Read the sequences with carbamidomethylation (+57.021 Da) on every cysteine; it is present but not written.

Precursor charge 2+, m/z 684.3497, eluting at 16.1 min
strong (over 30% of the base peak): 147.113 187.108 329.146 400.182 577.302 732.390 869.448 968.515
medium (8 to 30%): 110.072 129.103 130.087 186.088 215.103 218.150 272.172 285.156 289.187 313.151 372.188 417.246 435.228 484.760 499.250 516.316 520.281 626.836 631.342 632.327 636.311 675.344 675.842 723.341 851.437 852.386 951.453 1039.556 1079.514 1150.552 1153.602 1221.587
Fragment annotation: 147.113 (y1 +K), 218.150 (y2 +A), 289.187 (y3 +A), 417.246 (y4 +Q), 516.316 (y5 +V), 631.342 (y6 +D), 732.390 (y7 +T), 869.448 (y8 +H), 435.228 (y8^2), 968.515 (y9 +V), 484.760 (y9^2), 1039.556 (y10 +A), 520.281 (y10^2), 1153.602 (y11 +N), 577.302 (y11^2), 626.836 (y12^2 +V), 215.103 (b2 +DV), 329.146 (b3 +N), 400.182 (b4 +A), 499.250 (b5 +V), 636.311 (b6 +H), 852.386 (b8 +TD), 951.453 (b9 +V), 1079.514 (b10 +Q), 1150.552 (b11 +A), 1221.587 (b12 +A), 129.103 (y1-H2O), 130.087 (y1-NH3), 851.437 (y8-H2O), 187.108 (a2), 372.188 (a4), 675.344 (precursor-H2O^2), 675.842 (precursor-NH3^2), 186.088 (internal NA), 285.156 (internal VNA), 110.072 (imm. H)
Potential peptides: {"DVNAVHTDVQAAK": "99%"}
Modifications: none; Molecular formula: C57H94N18O21; Monoisotopic mass: 1366.6841 Da; Explained intensity: 95%; Backbone bonds with an ion: 12 of 12; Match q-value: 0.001; Protein match: Major outer membrane lipoprotein Lpp (lpp, Q7N3U8); Residues: 47-59; Protein's organism: Photorhabdus laumondii; Cleavage: one end was not made by the enzyme; Stretches of unproven order: none

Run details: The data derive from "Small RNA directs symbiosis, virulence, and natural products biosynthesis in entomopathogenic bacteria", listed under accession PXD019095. The analysed material came from Photorhabdus laumondii. Digestion of the proteins employed trypsin. Mass spectrometer used: Q Exactive.